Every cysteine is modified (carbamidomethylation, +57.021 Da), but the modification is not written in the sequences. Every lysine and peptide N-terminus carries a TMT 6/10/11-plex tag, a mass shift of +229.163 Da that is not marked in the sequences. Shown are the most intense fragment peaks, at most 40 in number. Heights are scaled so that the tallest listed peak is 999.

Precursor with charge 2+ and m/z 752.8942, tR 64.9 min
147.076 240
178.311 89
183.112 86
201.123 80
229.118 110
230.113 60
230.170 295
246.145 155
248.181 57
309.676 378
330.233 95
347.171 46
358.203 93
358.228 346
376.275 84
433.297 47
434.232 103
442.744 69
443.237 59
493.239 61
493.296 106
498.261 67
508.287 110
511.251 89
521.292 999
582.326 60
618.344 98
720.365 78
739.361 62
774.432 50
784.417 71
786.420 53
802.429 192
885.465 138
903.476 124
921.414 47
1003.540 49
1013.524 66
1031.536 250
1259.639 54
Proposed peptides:
- QYPPSTQVEVQ, probability 0.99
PTMs: only the fixed ones; Mass error: -2.2 ppm; Protein match: Villin-1 (Vil1, Q62468); Location: 323-333; Species: Mus musculus; Measured neutral mass: 1503.774 Da; Specificity: one end was not made by the enzyme; Order taken from the database: P4-S5, V8-E9
Labelled peaks:
mz,ion
147.076,y1
229.118,y2-17
230.113,internal TQ
230.170,cleaved tag
246.145,y2
330.233,a1
358.228,b1
493.296,a2
511.251,internal PPSTQ
521.292,b2
618.344,b3
774.432,a5
784.417,b5-18
802.429,b5
885.465,b6-18
903.476,b6
1003.540,a7
1013.524,b7-18
1031.536,b7
1259.639,b9

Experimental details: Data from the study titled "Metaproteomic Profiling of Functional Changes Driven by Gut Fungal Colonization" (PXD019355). This sample is of Mus musculus origin. Conditions of this sample: material: jejunal tissue. Enzyme used for proteolysis: trypsin. Instrument and fragmentation method: Orbitrap Fusion Lumos, HCD.